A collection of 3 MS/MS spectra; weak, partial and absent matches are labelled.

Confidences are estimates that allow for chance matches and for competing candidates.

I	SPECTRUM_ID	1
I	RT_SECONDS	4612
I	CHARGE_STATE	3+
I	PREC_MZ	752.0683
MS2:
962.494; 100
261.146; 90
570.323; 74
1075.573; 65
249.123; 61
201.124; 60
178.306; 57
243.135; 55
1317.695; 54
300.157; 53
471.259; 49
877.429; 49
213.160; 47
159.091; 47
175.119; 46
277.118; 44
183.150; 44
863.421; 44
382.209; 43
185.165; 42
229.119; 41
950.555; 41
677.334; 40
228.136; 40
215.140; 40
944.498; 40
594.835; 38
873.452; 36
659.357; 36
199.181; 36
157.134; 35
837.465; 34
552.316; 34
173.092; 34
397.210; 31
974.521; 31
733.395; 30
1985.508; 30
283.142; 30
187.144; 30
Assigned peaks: [(228.14, "b3"), (243.14, "y2-18"), (261.15, "y2"), (300.16, "AEV internal"), (382.21, "b5-18"), (471.26, "b6"), (552.32, "b7-18"), (570.32, "b7"), (733.40, "b8"), (873.45, "b10-18"), (944.50, "b11-18"), (962.49, "b11"), (1075.57, "b12"), (1317.70, "b14")]
Best match: VGATAAVYSAAILEYLTAEVLE
Posterior probability: 0.90

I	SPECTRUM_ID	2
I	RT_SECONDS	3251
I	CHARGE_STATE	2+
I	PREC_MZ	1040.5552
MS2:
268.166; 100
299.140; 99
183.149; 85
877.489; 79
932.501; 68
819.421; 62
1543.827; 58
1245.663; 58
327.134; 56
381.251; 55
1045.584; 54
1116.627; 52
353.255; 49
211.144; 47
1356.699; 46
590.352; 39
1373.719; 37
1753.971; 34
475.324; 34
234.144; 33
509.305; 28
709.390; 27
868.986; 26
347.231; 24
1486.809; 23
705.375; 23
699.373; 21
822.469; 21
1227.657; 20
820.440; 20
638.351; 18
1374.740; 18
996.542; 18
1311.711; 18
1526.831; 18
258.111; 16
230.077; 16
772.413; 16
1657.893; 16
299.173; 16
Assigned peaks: [(705.38, "y6"), (1227.66, "b12-18"), (1245.66, "b12"), (1356.70, "b13-18"), (1374.74, "b13")]
Best match: VSGSELVQKFIGEGSRMVR isolated at M+1
Posterior probability: 0.35
Runners-up: VSGSELVQKFIGEGARM[Oxidation]VR isolated at M+1 - 0.15

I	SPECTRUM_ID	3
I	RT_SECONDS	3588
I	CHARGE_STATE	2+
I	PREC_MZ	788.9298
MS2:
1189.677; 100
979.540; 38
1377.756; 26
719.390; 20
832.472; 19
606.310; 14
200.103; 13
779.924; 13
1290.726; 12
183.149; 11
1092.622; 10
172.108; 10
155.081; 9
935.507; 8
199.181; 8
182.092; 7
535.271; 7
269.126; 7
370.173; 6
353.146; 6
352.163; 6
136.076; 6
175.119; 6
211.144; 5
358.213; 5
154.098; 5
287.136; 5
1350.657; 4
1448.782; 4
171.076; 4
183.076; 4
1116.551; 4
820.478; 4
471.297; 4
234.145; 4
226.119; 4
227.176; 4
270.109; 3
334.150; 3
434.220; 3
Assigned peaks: [(183.15, "LP-28 internal"), (199.18, "II-28 internal"), (211.14, "LP internal"), (227.18, "II internal"), (269.13, "b4-18"), (287.14, "b4"), (358.21, "y3"), (370.17, "b5-18"), (471.30, "y4"), (779.92, "precursor-18^2+"), (832.47, "y7"), (1189.68, "y10"), (1290.73, "y11"), (1448.78, "y13")]
Best match: AGGTTMIIDFVLPNK
Posterior probability: 0.85

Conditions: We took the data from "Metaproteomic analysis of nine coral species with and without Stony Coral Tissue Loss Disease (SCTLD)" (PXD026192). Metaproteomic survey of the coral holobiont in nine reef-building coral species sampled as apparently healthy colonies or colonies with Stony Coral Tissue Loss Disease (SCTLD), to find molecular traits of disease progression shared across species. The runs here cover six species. Coral skeleton with tissue was lysed in 5% SDS by brushing and tip sonication, then reduced (DTT), alkylated (CAA) and trypsin-digested on micro S-traps; label-free bottom-up LC-MS/MS on an Orbitrap Fusion Lumos. Sample details: organism: Pseudodiploria strigosa; material: coral nubbin (tissue with skeleton). Protein cleavage by trypsin. Instrument: Orbitrap Fusion Lumos.